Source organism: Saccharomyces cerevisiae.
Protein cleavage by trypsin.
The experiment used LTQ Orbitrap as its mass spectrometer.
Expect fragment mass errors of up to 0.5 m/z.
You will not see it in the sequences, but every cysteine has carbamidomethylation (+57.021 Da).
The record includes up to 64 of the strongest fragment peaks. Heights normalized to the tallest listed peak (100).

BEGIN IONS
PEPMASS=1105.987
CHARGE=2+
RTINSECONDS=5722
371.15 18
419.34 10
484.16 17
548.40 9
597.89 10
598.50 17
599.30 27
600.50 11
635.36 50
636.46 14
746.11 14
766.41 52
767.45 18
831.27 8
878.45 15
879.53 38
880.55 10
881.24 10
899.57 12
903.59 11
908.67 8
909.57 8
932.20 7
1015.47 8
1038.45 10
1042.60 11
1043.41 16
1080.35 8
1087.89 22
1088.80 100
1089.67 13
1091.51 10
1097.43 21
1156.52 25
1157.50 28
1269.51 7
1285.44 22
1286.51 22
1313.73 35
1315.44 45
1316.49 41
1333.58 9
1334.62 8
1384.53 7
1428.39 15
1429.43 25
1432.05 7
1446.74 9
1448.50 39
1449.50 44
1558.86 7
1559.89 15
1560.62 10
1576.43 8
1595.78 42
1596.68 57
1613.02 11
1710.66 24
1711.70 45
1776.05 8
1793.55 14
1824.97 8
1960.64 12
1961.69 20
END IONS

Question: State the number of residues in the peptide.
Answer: The peptide has 18 residues.

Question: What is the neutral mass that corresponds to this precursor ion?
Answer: 2209.959 Da, from (m/z − 1.00728) × 2.

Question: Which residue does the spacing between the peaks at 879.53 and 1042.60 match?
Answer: It works out to 163.07, which fits tyrosine (Y) (residue mass 163.06).

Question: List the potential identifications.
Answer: QQMIDFYENYIMSENASK (prob. 0.99)

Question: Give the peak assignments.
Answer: [(371.15, "b(3)-NH3"), (419.34, "y(4)"), (484.16, "b(4)-NH3"), (548.40, "y(5)"), (599.30, "b(5)-NH3"), (600.50, "b(5)-NH3 13C"), (635.36, "y(6)"), (636.46, "y(6) 13C"), (766.41, "y(7)"), (767.45, "y(7) 13C"), (879.53, "y(8)"), (880.55, "y(8) 13C"), (903.59, "y(15)-H2O 2+"), (909.57, "b(7)-NH3"), (1038.45, "b(8)-NH3"), (1042.60, "y(9)"), (1156.52, "y(10)"), (1285.44, "y(11)"), (1286.51, "y(11) 13C"), (1448.50, "y(12)"), (1449.50, "y(12) 13C"), (1558.86, "b(12)-H2O"), (1595.78, "y(13)"), (1710.66, "y(14)")]

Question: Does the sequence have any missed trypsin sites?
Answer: It has none.

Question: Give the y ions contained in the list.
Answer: y4, y5, y6, y7, y8, y9, y10, y11, y12, y13 and y14.

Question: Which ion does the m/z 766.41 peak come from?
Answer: The peak at m/z 766.41 is y(7): the last 7 residues (MSENASK), charge 1+.